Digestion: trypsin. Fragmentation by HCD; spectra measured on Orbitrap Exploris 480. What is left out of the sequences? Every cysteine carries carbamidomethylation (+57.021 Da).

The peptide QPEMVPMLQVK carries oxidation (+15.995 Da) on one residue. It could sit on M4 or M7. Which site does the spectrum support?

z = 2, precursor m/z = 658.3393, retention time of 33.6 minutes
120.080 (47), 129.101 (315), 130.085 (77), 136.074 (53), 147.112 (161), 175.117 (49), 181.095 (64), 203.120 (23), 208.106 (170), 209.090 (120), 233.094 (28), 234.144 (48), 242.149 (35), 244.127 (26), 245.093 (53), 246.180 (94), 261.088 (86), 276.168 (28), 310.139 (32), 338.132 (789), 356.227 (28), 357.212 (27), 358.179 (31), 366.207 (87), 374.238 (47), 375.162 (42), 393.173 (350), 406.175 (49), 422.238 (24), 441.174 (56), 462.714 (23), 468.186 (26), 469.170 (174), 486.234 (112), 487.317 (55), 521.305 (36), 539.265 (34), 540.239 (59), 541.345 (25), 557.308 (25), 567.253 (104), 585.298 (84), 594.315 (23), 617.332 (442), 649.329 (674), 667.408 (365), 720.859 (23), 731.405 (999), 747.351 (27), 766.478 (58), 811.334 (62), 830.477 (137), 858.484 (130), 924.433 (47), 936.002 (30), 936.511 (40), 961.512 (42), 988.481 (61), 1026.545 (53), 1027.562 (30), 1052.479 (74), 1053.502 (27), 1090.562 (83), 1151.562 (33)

It is M7, and not M4, that fits y6 2+ at 366.207, y6 at 731.405 and y7 at 830.477. The modification is assigned to M7: QPEMVPM[Oxidation]LQVK.

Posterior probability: 99%
Assignments: 129.101 = y1-H2O, 130.085 = y1-NH3, 147.112 = y1, 208.106 = b2-H2O, 209.090 = b2-NH3, 233.094 = int. EM-CO, 242.149 = int. LQ, 245.093 = int. PM[Oxidation], 246.180 = y2, 261.088 = int. EM, 338.132 = b3-NH3, 356.227 = y3-H2O, 357.212 = y3-NH3, 358.179 = int. PM[Oxidation]L, 366.207 = y6 2+, 374.238 = y3, 468.186 = b4-H2O, 469.170 = b4-NH3, 486.234 = int. PM[Oxidation]LQ, 487.317 = y4, 567.253 = b5-H2O, 585.298 = y10-H2O 2+, 594.315 = y10 2+, 617.332 = y5-NH3, 649.329 = parent-H2O 2+, 667.408 = y6-CH4SO, 731.405 = y6, 766.478 = y7-CH4SO, 811.334 = b7-H2O, 830.477 = y7, 924.433 = b8-H2O, 961.512 = y8, 1052.479 = b9-H2O, 1090.562 = y9, 1151.562 = b10-H2O